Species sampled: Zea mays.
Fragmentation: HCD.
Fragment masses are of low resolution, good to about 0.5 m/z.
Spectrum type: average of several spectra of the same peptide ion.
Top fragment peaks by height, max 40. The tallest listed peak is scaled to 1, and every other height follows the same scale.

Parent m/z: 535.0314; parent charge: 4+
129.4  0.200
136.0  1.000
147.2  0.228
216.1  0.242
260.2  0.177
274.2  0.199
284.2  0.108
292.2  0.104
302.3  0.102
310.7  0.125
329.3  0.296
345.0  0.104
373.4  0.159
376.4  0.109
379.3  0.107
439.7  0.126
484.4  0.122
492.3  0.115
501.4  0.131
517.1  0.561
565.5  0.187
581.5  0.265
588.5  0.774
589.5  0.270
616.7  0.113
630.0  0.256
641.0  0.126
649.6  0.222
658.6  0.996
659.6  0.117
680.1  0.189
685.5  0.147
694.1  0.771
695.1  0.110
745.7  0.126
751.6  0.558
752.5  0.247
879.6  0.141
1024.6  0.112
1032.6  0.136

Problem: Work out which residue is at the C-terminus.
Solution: K, that is, lysine.

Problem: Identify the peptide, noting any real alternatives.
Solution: GPHNELLRDPEGAYSQLIK
Estimated confidence: 99%

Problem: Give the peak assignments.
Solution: [(136.0, "Imm-Y"), (147.2, "y1"), (260.2, "y2"), (274.2, "b3-H2O"), (292.2, "b3"), (345.0, "b9^3"), (373.4, "y3"), (376.4, "y6^2"), (484.4, "y4-NH3"), (501.4, "y4"), (517.1, "b9^2"), (565.5, "b10^2"), (588.5, "y5"), (589.5, "y5 iso1"), (630.0, "b11^2"), (649.6, "b12-H2O^2"), (658.6, "b12^2"), (694.1, "b13^2"), (745.7, "y13^2"), (751.6, "y6"), (752.5, "y6 iso1"), (879.6, "y8"), (1032.6, "b9")]

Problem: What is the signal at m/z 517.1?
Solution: m/z 517.1 = b9^2; the first 9 residues (GPHNELLRD), charge 2+.

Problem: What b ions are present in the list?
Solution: b3, b9, b10, b11, b12 and b13.

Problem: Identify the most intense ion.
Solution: m/z 136.0 is assigned as Imm-Y, that is, the immonium ion of tyrosine.

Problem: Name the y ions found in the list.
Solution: y1, y2, y3, y4, y5, y6, y8 and y13.